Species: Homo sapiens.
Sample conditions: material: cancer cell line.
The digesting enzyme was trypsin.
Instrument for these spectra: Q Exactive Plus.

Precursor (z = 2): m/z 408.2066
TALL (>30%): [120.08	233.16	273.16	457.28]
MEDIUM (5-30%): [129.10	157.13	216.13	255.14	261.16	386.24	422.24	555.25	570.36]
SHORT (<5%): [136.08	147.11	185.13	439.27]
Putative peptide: FLLT[Phospho]GGK (99%)
Modified residues: phosphorylation on T4; Bond coverage: 3 of 6; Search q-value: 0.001; Protein match: Huntingtin (HTT, P42858); Measured neutral mass: 814.399 Da; Order taken from the database: F1-L2, L3-T4
Labelled peaks: 120.08 (F immonium), 457.28 (b4-H3PO4), 233.16 (a2), 570.36 (y6-H3PO4), 261.16 (b2), 129.10 (y1-H2O), 555.25 (b4), 147.11 (y1)